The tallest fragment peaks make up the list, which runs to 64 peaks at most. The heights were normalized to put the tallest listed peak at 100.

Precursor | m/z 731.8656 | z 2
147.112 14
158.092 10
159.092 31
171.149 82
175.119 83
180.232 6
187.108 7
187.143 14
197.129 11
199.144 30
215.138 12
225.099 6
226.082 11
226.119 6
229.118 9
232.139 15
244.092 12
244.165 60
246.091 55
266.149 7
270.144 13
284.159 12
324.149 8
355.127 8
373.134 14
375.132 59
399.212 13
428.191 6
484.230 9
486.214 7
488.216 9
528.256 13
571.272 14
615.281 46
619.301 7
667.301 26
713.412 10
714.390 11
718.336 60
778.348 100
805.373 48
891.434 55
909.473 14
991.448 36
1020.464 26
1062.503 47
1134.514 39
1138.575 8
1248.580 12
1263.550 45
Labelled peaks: 175.119 is y1 | 232.139 is y2 | 484.230 is y4 | 718.336 is y6 | 805.373 is y7 | 991.448 is y8 | 1062.503 is y9 | 1248.580 is y11 | 215.138 is b2 | 158.092 is y1-NH3 | 197.129 is b2-H2O | 284.159 is b3-H2O | 187.143 is a2 | 159.092 is W immonium
Match: ITSVAWSPHHDGR
Chance of being right: 0.99
Mods: none
Chemical formula: C64H95N21O19
Monoisotopic mass: 1461.7113 Da
Precursor error: +3.6 ppm
Explained intensity: 32%
Backbone bonds with an ion: 8 of 12
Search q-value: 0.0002
Source protein: Gem-associated protein 5 (GEMIN5, Q8TEQ6)
Residues: 642-654
Measured neutral mass: 1461.717 Da
Residues the ladder does not order: I1-T2, S3-V4, P8-H9, H10-D11

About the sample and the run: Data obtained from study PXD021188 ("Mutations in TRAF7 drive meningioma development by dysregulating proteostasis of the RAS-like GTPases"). Sample: Homo sapiens. The sample: material: primary meningeal cells; extract: tryptic digest, total proteome. The digestion used trypsin. Instrument used: Q Exactive HF.